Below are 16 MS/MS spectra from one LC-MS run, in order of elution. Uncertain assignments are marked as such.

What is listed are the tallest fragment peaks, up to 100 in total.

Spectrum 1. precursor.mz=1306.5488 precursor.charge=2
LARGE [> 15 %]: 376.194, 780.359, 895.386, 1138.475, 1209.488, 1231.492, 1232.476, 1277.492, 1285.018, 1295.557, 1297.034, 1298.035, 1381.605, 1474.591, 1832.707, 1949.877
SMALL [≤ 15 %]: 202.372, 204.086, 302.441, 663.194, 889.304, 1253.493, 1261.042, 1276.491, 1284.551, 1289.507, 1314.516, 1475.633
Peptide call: TYC(cam)SEPEKVDKDNEDFQESNR with a sodium ion in place of a proton (+21.982 Da) (unlocalised) - about even
Fragment matches:
mz,ion
1298.04,parent-NH3^2
780.36,y6
1231.49,b10
1381.61,y11
1138.48,y9
1474.59,b12
376.19,y3
895.39,y7
1832.71,b15
1949.88,y16
663.19,b5
889.30,b7
1253.49,y10

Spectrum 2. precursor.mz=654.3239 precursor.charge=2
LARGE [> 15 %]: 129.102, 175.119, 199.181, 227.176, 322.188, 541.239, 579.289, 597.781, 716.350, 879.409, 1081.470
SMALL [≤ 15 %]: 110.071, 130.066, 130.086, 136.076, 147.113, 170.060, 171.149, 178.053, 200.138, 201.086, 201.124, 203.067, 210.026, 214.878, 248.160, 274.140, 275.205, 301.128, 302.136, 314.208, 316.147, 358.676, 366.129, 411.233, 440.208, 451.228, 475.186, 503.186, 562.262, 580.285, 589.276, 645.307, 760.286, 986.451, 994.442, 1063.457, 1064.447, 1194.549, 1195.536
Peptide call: IISDYHQQ(deam)FR - almost certain
Modified residues: deamidation on Q8 | Monoisotopic mass: 1306.6306 Da | Protein: Apolipoprotein B-100 (APOB, P04114) | Position in protein: 4487-4496
Fragment matches:
mz,ion
1081.47,y8
199.18,a2
541.24,y8^2
716.35,y5
879.41,y6
579.29,y4
322.19,y2
227.18,b2
175.12,y1
597.78,y9^2
994.44,y7
136.08,Y immonium
440.21,y6^2
451.23,y3
110.07,H immonium
1194.55,y9
358.68,y5^2
203.07,int SD
1064.45,y8-NH3
1063.46,y8-H2O
301.13,int YH
503.19,int SDYH
201.12,int IS
314.21,b3
589.28,y9-NH3^2
562.26,y4-NH3
645.31,parent-H2O^2
366.13,int SDY
986.45,b8

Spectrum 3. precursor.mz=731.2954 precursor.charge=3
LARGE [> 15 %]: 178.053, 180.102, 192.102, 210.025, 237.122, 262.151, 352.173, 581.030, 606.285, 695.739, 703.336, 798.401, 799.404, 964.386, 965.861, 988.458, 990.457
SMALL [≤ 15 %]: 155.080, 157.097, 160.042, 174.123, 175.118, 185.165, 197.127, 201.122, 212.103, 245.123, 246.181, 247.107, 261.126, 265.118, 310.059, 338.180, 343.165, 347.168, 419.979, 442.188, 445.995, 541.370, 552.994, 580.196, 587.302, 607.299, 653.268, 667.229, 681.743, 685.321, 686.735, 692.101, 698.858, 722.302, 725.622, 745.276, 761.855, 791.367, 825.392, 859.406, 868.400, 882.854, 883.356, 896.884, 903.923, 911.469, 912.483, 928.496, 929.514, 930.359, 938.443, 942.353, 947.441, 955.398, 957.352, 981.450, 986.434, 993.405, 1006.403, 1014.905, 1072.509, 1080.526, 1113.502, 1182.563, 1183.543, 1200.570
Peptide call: YTYNYEAESSSGVPGTADSR plus a calcium ion in place of two protons (+37.947 Da), site not determined - about even
Fragment matches:
mz,ion
703.34,y7
262.15,y2
237.12,a2
964.39,y18^2
352.17,y7^2
606.29,y6
265.12,b2
175.12,y1
1014.91,y19^2
1006.40,y19-NH3^2
883.36,y17^2 M+1
247.11,b2-H2O
343.17,y7-H2O^2
882.85,y17^2
725.62,parent-NH3^3
685.32,y7-H2O
245.12,y2-NH3

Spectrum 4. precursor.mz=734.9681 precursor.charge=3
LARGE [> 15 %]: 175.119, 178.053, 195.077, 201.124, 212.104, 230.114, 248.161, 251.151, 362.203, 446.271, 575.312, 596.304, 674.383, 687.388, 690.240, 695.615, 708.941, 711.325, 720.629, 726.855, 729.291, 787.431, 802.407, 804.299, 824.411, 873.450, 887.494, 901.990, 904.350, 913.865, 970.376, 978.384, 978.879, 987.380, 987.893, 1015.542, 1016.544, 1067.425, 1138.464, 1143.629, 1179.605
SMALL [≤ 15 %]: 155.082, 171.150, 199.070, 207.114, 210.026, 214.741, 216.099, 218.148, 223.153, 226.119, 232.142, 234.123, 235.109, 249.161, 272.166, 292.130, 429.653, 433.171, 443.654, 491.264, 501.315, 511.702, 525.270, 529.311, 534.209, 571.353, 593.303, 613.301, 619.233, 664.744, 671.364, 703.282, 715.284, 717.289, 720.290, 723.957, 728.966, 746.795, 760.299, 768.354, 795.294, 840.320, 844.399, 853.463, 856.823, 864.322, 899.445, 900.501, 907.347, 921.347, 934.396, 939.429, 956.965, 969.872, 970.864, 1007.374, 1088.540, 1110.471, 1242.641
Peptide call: TQFNNNEYSQDLDAYNTK + a calcium ion in place of two protons (+37.947 Da) (site open) - highly likely
Protein: Apolipoprotein B-100 (APOB, P04114) | Position in protein: 1985-2002
Fragment matches:
mz,ion
230.11,b2
978.88,y16-NH3^2
987.38,y16^2
596.30,y5
978.38,y16-H2O^2
824.41,y7
248.16,y2
711.33,y6
362.20,y3
729.29,parent-NH3^3
913.87,y15^2
212.10,b2-H2O
728.97,parent-H2O^3
939.43,y8
856.82,y14^2
525.27,y4

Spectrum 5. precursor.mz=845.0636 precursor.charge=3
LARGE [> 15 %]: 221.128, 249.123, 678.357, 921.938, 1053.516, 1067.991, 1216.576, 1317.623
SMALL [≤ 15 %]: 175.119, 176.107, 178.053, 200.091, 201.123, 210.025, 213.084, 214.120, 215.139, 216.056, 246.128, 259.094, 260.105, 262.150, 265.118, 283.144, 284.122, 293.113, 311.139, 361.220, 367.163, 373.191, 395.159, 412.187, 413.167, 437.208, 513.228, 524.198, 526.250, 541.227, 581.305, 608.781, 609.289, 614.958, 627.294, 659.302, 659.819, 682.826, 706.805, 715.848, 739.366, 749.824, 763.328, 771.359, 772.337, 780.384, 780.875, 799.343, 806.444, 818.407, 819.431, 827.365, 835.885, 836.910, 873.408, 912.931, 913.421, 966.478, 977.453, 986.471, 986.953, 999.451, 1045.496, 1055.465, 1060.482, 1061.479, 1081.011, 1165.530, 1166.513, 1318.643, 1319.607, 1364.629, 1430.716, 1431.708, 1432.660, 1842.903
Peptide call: unknown

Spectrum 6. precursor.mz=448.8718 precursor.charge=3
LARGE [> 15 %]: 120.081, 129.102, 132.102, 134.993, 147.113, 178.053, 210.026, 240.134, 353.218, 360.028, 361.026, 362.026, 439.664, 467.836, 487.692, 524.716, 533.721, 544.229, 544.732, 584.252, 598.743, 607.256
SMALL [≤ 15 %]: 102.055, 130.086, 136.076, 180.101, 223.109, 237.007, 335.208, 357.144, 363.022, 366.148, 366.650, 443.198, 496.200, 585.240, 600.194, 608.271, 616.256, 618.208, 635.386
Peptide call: EKLQDEDLGFL, carrying a calcium ion in place of two protons (+37.947 Da) at an undetermined site - less likely
Fragment matches:
mz,ion
120.08,F immonium
607.26,b10^2
132.10,y1
524.72,b9-H2O^2
533.72,b9^2
353.22,b3-H2O
240.13,b2-H2O
598.74,b10-NH3^2
439.66,b7-H2O^2
608.27,y10^2
102.06,a1
496.20,b8-H2O^2
443.20,parent-NH3^3

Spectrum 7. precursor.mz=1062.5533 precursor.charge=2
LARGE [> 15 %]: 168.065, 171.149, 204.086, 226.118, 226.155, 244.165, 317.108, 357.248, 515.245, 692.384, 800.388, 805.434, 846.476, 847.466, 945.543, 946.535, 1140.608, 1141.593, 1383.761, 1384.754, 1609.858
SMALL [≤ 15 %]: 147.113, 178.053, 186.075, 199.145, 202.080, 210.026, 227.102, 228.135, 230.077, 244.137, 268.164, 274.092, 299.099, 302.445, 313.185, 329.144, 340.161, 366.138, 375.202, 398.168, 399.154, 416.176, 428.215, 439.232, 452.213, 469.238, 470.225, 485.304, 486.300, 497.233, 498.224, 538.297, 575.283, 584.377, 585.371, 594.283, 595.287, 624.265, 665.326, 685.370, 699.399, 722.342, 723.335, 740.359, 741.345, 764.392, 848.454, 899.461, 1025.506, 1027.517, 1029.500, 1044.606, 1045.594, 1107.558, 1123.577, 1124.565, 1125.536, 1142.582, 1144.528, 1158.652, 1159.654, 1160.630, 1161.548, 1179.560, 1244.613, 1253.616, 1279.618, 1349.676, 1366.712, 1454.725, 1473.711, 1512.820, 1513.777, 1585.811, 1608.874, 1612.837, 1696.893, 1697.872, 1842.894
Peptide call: VVNN(deam)SPQ(deam)PQNVVFDVQIPK - more likely than not; alternatively VVN(deam)NSPQ(deam)PQNVVFDVQIPK - less likely; alternatively VVNN(deam)SPQPQ(deam)NVVFDVQIPK - less likely
Protein: Inter-alpha-trypsin inhibitor heavy chain H2 (ITIH2, P19823) | Position in protein: 94-112
Fragment matches, assuming the first:
mz,ion
244.17,y2
1384.75,y12 M+1
1383.76,y12
1609.86,y14
515.25,b5
226.12,int PQ
317.11,int NN(deam)S
945.54,y8
692.38,y12^2
846.48,y7
357.25,y3
171.15,a2
226.16,y2-H2O
805.43,y14^2
1159.65,y10 M+1
230.08,int NN(deam)
538.30,int PQNVV
584.38,y5
1158.65,y10
199.15,b2
439.23,int PQNV
699.40,y6
416.18,int VNN(deam)S
1044.61,y9
147.11,y1
497.23,b5-H2O
299.10,int NN(deam)S-H2O
1161.55,b11-H2O
741.35,b7
665.33,int PQ(deam)PQNV
723.34,b7-H2O
485.30,y4
227.10,int PQ(deam)
452.21,int PQ(deam)PQ
313.19,b3
1696.89,y15
428.22,b4
340.16,int PQN
1512.82,y13
498.22,b5-NH3
1179.56,b11
329.14,int VNN(deam)
202.08,int NN(deam)-CO
228.14,int VQ
594.28,b6-H2O
685.37,int PQNVVF

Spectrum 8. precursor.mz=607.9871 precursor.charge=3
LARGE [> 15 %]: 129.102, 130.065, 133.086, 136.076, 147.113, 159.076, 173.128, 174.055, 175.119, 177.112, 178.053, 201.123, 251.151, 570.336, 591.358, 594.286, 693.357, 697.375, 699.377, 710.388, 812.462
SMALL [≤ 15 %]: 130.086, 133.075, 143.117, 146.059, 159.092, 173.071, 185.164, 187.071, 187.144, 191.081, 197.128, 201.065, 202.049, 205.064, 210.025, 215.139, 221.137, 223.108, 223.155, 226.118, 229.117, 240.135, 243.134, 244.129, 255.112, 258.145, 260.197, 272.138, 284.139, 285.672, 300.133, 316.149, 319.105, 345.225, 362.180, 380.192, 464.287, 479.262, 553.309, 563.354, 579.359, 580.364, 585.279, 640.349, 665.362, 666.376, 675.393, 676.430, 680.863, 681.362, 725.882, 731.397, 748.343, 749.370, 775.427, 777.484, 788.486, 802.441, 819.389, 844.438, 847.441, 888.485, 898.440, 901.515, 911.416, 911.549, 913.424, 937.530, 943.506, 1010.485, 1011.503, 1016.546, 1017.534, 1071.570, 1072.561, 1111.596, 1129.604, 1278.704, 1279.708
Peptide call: HLEVDVW(diox)VIEPQGLR - highly likely
Modified residues: dioxidation on W7 | Monoisotopic mass: 1820.9421 Da | Protein: Inter-alpha-trypsin inhibitor heavy chain H2 (ITIH2, P19823) | Position in protein: 208-222
Fragment matches:
mz,ion
570.34,y5
812.46,y7
594.29,b5
699.38,y6
693.36,b6
175.12,y1
251.15,b2
479.26,b4
911.42,b7
159.09,W immonium
1010.49,b8
681.36,y6-H2O
240.14,b4^2
665.36,a6
1129.60,y9
362.18,b3-H2O
380.19,b3
553.31,y5-NH3
223.16,a2
345.23,y3
285.67,y5^2
1111.60,y9-H2O

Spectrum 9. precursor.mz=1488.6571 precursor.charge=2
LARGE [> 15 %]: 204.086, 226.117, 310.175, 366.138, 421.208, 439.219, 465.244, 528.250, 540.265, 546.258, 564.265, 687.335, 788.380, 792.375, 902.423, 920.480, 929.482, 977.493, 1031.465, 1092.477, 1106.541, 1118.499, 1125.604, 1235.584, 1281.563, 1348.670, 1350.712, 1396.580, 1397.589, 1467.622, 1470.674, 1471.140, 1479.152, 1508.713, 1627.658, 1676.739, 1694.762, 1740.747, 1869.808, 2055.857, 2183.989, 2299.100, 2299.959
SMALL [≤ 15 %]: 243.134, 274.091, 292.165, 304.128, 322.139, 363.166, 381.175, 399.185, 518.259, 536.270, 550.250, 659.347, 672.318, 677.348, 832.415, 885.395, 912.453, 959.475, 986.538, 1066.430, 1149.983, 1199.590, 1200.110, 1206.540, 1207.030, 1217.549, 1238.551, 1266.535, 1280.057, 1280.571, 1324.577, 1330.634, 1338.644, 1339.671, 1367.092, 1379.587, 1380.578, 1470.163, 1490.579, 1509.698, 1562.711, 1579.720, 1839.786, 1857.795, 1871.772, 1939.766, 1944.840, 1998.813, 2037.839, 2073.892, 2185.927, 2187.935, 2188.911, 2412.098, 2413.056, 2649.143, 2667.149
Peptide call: ELSSFIDKGQ(deam)ELC(cam)ADYSENTFTEYK as its M+1 isotope - highly likely
Modified residues: deamidation on Q10 and carbamidomethylation on C13 | Monoisotopic mass: 2974.3066 Da | Protein: Vitamin D-binding protein (GC, P02774) | Position in protein: 395-419
Fragment matches:
mz,ion
1281.56,y10
2055.86,y17
1479.15,parent-H2O^2
540.27,y4
1627.66,y13
310.18,y2
1118.50,y9
1694.76,b15
902.42,y7
1106.54,b10
546.26,b5-H2O
1467.62,y12
1397.59,y11 M+1
1396.58,y11
687.34,y5
1235.58,b11
1740.75,y14
788.38,y6
564.27,b5
1092.48,y18^2
1869.81,y15
1348.67,b12
1031.47,y8
977.49,b9
792.38,b7
439.22,y3
1508.71,b13
1676.74,b15-H2O
421.21,y3-H2O
920.48,b8
399.19,b4-H2O
1149.98,y19^2
659.35,b6-H2O
1857.80,b16
677.35,b6
1367.09,y23^2
1998.81,y16
1579.72,b14
1324.58,b23-H2O^2
2073.89,b18
536.27,a5
292.17,y2-H2O
2037.84,y17-H2O
1217.55,b11-H2O
2187.94,b19
1280.06,y21^2
1839.79,b16-H2O
243.13,b2
1206.54,y20^2
363.17,int NTF
1330.63,b12-H2O
304.13,int SSF-H2O
885.40,y7-NH3
1562.71,b14-NH3
1944.84,b17
322.14,int SSF
2649.14,b23-NH3
959.48,b9-H2O

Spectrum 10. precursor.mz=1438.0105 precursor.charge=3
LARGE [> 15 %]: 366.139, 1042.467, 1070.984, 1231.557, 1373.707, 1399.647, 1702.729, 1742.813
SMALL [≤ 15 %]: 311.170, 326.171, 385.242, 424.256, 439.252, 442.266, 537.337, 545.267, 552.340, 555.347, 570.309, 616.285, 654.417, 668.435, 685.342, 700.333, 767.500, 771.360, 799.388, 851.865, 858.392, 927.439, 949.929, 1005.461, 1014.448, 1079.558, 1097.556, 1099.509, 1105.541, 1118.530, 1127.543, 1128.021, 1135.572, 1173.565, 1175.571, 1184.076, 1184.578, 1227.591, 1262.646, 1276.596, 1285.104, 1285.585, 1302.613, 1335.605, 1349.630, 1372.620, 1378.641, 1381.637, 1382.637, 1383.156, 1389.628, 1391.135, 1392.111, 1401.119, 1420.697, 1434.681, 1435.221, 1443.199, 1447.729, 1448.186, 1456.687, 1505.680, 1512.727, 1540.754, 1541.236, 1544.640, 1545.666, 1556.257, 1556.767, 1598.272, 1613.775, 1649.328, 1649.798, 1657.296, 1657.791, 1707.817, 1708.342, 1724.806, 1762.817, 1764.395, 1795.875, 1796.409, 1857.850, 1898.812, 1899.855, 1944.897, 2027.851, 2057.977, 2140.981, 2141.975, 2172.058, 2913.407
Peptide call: YRLHDNQN(deam)GWSGDSAPVELILSDETLPAPEFSPEPESGR as its M+1 isotope - highly likely
Modified residues: deamidation on N8 | Monoisotopic mass: 4310.0040 Da | Protein: Alpha-1B-glycoprotein (A1BG, P04217) | Position in protein: 281-319
Fragment matches:
mz,ion
1399.65,y13
1231.56,y11
1042.47,b8
1702.73,b15
1070.98,b19^2
1742.81,y16
771.36,y7
1944.90,y18
545.27,y5
1127.54,b20^2
2057.98,y19
1285.59,b10
1448.19,b26-NH3^2
1391.14,b25-H2O^2
1014.45,b18^2
858.39,y8
1512.73,y14
1456.69,b26^2
1613.78,y15
1184.58,b21^2 M+1
1005.46,y9
685.34,b5
1857.85,y17
1544.64,b13
927.44,b7
616.29,y11^2
1227.59,b22^2
1184.08,b21^2
1382.64,y13-NH3
1349.63,b24^2
1302.61,y12
949.93,b17^2
1372.62,b11
1598.27,y30-NH3^2
851.87,b15^2
1099.51,b9
552.34,int PVELI
2141.98,b19 M+1
1540.75,b28^2
1285.10,b23^2
326.17,int PVE
1175.57,b21-NH3^2
1898.81,b17
1118.53,b20-H2O^2
570.31,b4
2027.85,b18
1724.81,y16-H2O
700.33,y13^2
1276.60,b23-NH3^2
799.39,b6
2140.98,b19
1381.64,y13-H2O

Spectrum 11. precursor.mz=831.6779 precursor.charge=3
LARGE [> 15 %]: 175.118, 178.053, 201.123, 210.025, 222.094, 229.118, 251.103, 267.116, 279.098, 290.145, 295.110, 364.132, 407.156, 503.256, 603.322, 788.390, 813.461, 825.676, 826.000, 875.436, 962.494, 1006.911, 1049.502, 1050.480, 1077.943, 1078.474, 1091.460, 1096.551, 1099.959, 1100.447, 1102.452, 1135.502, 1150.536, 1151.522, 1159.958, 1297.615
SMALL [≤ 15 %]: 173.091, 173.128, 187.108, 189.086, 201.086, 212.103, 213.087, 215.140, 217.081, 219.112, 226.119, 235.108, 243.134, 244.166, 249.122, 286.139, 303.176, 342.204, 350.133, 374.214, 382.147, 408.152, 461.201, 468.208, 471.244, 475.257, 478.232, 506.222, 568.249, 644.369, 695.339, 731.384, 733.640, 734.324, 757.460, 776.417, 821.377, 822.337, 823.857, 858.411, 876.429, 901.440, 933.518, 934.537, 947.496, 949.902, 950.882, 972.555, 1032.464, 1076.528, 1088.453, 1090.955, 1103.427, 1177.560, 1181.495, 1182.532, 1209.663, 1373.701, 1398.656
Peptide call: not identified

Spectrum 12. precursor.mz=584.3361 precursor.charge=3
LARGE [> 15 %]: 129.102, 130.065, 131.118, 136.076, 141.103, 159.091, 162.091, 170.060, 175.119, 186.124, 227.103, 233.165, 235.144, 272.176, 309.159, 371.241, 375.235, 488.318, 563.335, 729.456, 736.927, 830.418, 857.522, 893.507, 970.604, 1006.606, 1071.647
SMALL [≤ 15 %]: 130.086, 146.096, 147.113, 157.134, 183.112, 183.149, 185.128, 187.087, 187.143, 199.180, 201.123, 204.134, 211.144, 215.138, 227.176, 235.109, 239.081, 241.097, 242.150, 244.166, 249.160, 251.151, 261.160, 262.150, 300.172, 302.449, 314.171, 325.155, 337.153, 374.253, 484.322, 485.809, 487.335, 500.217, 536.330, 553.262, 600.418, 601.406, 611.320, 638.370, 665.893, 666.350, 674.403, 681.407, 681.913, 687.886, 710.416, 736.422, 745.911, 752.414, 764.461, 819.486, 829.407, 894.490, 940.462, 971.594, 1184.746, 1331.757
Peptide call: no confident match

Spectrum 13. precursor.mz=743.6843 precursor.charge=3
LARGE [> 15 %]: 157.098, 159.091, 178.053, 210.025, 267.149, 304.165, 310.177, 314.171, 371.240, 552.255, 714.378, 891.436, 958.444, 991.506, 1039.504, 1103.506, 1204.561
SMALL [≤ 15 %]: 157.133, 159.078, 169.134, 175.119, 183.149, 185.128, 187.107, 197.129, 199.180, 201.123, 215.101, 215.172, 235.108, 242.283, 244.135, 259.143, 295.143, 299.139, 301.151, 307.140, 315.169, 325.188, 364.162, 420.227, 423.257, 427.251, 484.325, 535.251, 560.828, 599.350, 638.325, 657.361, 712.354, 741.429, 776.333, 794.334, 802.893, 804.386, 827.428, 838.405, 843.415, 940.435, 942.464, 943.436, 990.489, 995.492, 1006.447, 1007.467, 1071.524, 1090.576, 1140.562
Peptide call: GVFFSVNSWTPDSM(ox)SFIYK as its M+1 isotope - almost certain
Modified residues: oxidation on M14 | Monoisotopic mass: 2227.0296 Da | Protein: Phosphatidylinositol-glycan-specific phospholipase D (GPLD1, P80108) | Position in protein: 326-344
Fragment matches:
mz,ion
1103.51,y9
1039.50,y9-CH4SO
159.09,W immonium
310.18,y2
304.17,b3
552.26,y9^2
1204.56,y10
157.10,b2
891.44,y7
1006.45,y8
301.15,int SVN
804.39,y6
1140.56,y10-CH4SO
827.43,y7-CH4SO
1007.47,b9-NH3
838.41,b8
657.36,y5
423.26,y3

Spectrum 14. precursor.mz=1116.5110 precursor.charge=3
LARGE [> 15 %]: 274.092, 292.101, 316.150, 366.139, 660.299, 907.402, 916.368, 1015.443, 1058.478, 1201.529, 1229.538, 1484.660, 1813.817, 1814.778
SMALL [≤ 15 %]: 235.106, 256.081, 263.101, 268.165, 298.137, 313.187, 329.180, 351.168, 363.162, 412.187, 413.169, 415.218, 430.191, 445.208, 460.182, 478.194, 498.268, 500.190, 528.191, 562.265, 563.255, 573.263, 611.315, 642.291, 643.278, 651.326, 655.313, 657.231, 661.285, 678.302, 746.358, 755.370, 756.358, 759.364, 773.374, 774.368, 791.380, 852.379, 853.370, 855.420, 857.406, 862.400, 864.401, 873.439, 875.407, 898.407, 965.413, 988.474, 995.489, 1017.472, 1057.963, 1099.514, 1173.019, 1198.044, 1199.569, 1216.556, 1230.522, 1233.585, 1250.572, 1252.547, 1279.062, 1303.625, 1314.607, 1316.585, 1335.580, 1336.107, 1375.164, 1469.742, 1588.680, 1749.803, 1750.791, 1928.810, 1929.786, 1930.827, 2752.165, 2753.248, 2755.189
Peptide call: SLDFNTLVDN(deam)ISVDPETGDLWVGC(cam)HPNGM(ox)K - highly likely
Modified residues: deamidation on N10, carbamidomethylation on C24 and oxidation on M29 | Monoisotopic mass: 3346.5122 Da | Protein: Serum paraoxonase/arylesterase 1 (PON1, P27169) | Position in protein: 261-290
Fragment matches:
mz,ion
1813.82,y16
316.15,b3
907.40,y16^2
916.37,y8
1229.54,y22^2
1015.44,y9
1201.53,y10
660.30,b6-H2O
562.27,y5
875.41,y16-CH4SO^2
2753.25,y25-H2O
773.37,b7-H2O
1279.06,y23^2
661.29,b6-NH3
852.38,y8-CH4SO
1057.96,y19^2
774.37,b7-NH3
1928.81,y17
1314.61,y11
791.38,b7
478.19,int DFNT
1749.80,y16-CH4SO
1216.56,b11-NH3
898.41,y16-H2O^2
415.22,int N(deam)ISV
498.27,y5-CH4SO
678.30,b6
1303.63,b12-NH3
1233.59,b11
329.18,int NTL
351.17,y3
873.44,b8-NH3
988.47,b9-NH3
298.14,b3-H2O
445.21,b4-H2O

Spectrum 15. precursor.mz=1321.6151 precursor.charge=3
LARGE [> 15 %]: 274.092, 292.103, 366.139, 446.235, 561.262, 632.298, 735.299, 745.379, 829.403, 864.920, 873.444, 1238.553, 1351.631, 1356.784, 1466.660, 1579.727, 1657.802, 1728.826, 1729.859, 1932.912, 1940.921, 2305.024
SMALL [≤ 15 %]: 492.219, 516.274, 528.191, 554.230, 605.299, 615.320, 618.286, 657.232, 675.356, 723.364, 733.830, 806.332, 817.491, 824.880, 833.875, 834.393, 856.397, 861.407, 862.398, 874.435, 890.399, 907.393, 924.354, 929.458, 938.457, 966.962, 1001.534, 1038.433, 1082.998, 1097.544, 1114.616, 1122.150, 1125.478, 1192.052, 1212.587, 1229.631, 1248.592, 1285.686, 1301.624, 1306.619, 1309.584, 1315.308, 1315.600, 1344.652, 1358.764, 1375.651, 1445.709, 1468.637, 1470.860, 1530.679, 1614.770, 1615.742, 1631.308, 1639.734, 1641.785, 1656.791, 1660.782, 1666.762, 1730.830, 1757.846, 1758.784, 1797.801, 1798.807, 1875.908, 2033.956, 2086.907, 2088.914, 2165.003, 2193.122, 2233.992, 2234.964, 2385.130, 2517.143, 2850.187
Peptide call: YRGDQDATMSILDISMMTGFAPDTDDLKQLAN(deam)GVDR as its M+1 isotope - highly likely
Modified residues: deamidation on N32 | Monoisotopic mass: 3960.8180 Da | Protein: Complement C3 (C3, P01024) | Position in protein: 1392-1427
Fragment matches:
mz,ion
1657.80,y15
446.24,y4
1466.66,b13
561.26,y5
829.40,y15^2
1728.83,y16
2305.02,b21
1579.73,b14
1351.63,b12
873.44,y8
735.30,b6
1238.55,b11
632.30,y6
1932.91,y18
864.92,y16^2
745.38,y7
1114.62,y10
1798.81,b16 M+1
1001.53,y9
2033.96,y19
1758.78,b32^2
1666.76,b15
723.36,y13^2
1315.60,parent-NH3^3
1038.43,b9
733.83,b13^2
1229.63,y11
1797.80,b16
1248.59,y23^2
1656.79,b30-H2O^2
1445.71,y13
492.22,b4
2233.99,b20
1192.05,y22^2
966.96,y18^2
1083.00,y20^2
1125.48,b10
2086.91,b19
856.40,y16-NH3^2
1875.91,y17
2517.14,b23
824.88,b15-H2O^2
2165.00,y20
938.46,y17^2
1344.65,y12
1309.58,b24^2
615.32,y11^2
929.46,y17-H2O^2
907.39,b8
554.23,b10-H2O^2
806.33,b7
833.88,b15^2
890.40,b16-H2O^2

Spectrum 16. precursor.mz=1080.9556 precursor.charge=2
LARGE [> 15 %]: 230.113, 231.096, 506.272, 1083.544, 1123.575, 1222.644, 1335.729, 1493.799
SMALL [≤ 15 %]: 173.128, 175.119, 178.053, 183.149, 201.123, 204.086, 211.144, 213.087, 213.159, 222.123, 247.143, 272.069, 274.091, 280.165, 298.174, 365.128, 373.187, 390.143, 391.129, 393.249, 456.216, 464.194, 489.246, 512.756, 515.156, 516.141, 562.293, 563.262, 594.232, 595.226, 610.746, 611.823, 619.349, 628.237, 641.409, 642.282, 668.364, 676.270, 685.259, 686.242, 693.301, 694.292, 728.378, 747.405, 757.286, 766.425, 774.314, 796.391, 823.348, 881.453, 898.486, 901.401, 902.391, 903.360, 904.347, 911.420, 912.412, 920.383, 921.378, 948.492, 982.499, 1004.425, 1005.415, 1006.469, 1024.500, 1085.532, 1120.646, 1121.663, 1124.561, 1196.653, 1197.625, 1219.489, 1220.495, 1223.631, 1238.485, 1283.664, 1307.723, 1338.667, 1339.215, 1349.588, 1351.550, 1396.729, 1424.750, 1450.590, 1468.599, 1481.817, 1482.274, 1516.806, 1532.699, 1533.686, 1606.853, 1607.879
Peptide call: QC(cam)Q(deam)DLGAFTESMVVFGC(cam)PN - more likely than not; alternatively Q(deam)C(cam)QDLGAFTESMVVFGC(cam)PN - less likely
Protein: Complement C3 (C3, P01024) | Position in protein: 1645-1663
Fragment matches, assuming the first:
mz,ion
230.11,y2
365.13,int FGC(cam)
390.14,y3
594.23,y5
693.30,y6
757.29,b7-NH3
464.19,int VFGC(cam)
213.09,y2-NH3
774.31,b7
515.16,b4-H2O
1220.50,b11-H2O
921.38,b8
516.14,b4-NH3
1450.59,b13-H2O
628.24,b5-H2O
686.24,b6-NH3
685.26,b6-H2O
904.35,b8-NH3
1468.60,b13
1004.43,b9-H2O
1238.49,b11
272.07,b2-NH3
676.27,y6-NH3
903.36,b8-H2O

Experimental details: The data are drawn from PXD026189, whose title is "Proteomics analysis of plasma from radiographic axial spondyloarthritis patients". Sample: Homo sapiens. Plasma proteomics of biologic-naive axial spondyloarthritis patients before and during treatment with the TNF inhibitor adalimumab, sampled at baseline, day 3-5, week 2 and week 14. Patients were classified as responders or non-responders by ASAS20 at week 14 to find markers of treatment effect and response. Experimental condition: material: depleted plasma; time: baseline; treatment: none (pre-treatment); clinical group: axial spondyloarthritis, responder. The peptides result from digestion with trypsin. MS used: Q Exactive HF.